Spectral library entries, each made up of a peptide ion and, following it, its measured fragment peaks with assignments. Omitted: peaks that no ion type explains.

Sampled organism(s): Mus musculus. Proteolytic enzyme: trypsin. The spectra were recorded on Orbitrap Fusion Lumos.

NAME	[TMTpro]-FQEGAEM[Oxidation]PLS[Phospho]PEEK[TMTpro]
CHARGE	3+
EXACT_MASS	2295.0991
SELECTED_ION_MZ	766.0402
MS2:
277.0847 [97] (internal EM[Oxidation])
305.2141 [232] (intact tag)
378.1422 [94] (internal PLS[Phospho])
451.3195 [712] (y1+)
452.2825 [293] (b1+)
562.3523 [107] (y2-H2O+)
580.3620 [479] (y2+)
691.3927 [143] (y3-H2O+)
709.3854 [321] (b3+)
806.4568 [722] (y4+)
809.4464 [140] (a5+)
837.4413 [598] (b5+)
875.4783 [755] (y5-H3PO4+)
938.4882 [144] (a6+)
966.4836 [999] (b6+)
988.5620 [109] (y6-H3PO4+)
1049.5197 [266] (b7-CH4SO+)
1085.6140 [305] (y7-H3PO4+)
1113.5186 [421] (b7+)
//
Est. probability: 99%

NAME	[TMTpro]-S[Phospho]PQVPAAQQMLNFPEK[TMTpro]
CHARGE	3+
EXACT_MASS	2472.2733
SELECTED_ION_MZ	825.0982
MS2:
120.0804 [67] (imm F)
169.0968 [92] (internal PA)
228.1337 [42] (internal QV)
240.1338 [100] (internal PAA)
257.1237 [42] (internal QQ)
305.2139 [94] (intact tag)
368.1924 [185] (internal PAAQ)
451.3195 [422] (y1+)
472.2122 [53] (b1+)
496.2509 [227] (internal PAAQQ)
580.3621 [134] (y2+)
599.3466 [170] (b3-H3PO4+)
677.4146 [999] (y3+)
697.3232 [135] (b3+)
698.4152 [456] (b4-H3PO4+)
768.3964 [145] (a4+)
796.3919 [730] (b4+)
866.5051 [60] (b6-H3PO4+)
921.4997 [59] (y5-NH3+)
937.5406 [57] (b7-H3PO4+)
938.5276 [116] (y5+)
1035.5176 [67] (b7+)
1051.6123 [70] (y6+)
1065.5975 [71] (b8-H3PO4+)
1163.5762 [52] (b8+)
1193.6581 [50] (b9-H3PO4+)
1291.6364 [66] (b9+)
//
Est. probability: 99%

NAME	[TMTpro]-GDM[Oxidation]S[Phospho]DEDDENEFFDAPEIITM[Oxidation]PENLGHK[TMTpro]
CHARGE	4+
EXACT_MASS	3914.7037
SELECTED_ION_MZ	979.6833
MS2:
120.0805 [232] (imm F)
199.1074 [101] (internal PE-CO)
226.0818 [82] (internal EN-H2O)
227.1023 [391] (internal PE)
244.0923 [101] (internal EN)
245.0764 [69] (internal DE)
305.2140 [106] (intact tag)
340.1863 [328] (internal PEI)
410.1705 [79] (internal FFD)
451.3194 [390] (y1+)
453.2704 [76] (internal PEII)
477.2625 [211] (b2+)
588.3777 [147] (y2+)
645.3992 [334] (y3+)
758.4829 [96] (y4+)
808.3452 [212] (b5-H3PO4+)
872.5253 [77] (y5+)
937.3879 [193] (b6-H3PO4+)
1035.3638 [105] (b6+)
1052.4135 [208] (b7-H3PO4+)
1098.6202 [999] (y7+)
1150.3920 [88] (b7+)
1167.4407 [276] (b8-H3PO4+)
1181.6572 [170] (y8-CH4SO+)
1245.6560 [116] (y8+)
1265.4171 [83] (b8+)
1282.7039 [243] (y9-CH4SO+)
1296.4830 [94] (b9-H3PO4+)
1346.7039 [183] (y9+)
1395.7903 [76] (y10-CH4SO+)
1459.7852 [159] (y10+)
1539.5679 [237] (b11-H3PO4+)
1637.5439 [246] (b11+)
1734.9667 [179] (y13-CH4SO+)
1798.9661 [232] (y13+)
//
Est. probability: 99%